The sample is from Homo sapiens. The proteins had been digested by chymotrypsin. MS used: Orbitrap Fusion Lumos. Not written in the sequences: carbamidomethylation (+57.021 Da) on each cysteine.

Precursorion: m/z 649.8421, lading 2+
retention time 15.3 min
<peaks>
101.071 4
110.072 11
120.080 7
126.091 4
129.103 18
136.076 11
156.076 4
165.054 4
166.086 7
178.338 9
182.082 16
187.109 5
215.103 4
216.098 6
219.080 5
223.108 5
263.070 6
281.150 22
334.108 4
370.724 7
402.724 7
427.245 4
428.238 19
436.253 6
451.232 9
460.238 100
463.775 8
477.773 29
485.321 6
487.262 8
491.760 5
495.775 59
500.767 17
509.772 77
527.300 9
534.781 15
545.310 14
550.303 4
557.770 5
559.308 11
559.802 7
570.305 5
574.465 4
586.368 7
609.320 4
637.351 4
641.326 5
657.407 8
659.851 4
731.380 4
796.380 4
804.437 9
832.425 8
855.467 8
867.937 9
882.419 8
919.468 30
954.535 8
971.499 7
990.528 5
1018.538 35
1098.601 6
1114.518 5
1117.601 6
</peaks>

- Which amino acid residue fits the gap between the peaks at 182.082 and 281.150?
  Gap: 99.068 | Match: valine (V) | Residue mass: 99.068

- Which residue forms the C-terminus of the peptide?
  Tyrosine (Y)

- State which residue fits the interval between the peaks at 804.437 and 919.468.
  The two peaks differ by 115.031; this matches aspartate (D), residue mass 115.027.

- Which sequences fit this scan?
  RKTVTAM[Oxidation]DVVY
Match probability: 0.99

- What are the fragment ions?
  182.08 [y1] | 281.15 [y2] | 485.32 [b4] | 586.37 [b5] | 657.41 [b6] | 804.44 [b7] | 402.72 [b7++] | 919.47 [b8] | 460.24 [b8++] | 1018.54 [b9] | 509.77 [b9++] | 1117.60 [b10] | 559.31 [b10++] | 855.47 [b8-CH4SO] | 451.23 [b8-H2O++] | 954.54 [b9-CH4SO] | 500.77 [b9-H2O++] | 550.30 [b10-H2O++] | 641.33 [precursor-NH3++] | 187.11 [internal DV-CO] | 215.10 [internal DV] | 219.08 [internal AM[Oxidation]] | 263.07 [internal M[Oxidation]D] | 334.11 [internal AM[Oxidation]D] | 136.08 [imm Y]

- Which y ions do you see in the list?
  y1 and y2.

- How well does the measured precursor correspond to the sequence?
  Since the calculated m/z is 649.8423, the error works out to -0.3 ppm.

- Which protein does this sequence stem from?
  Histone H4 (H4C1, P62805), residues 79 to 89.

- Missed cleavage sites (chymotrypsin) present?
  Zero.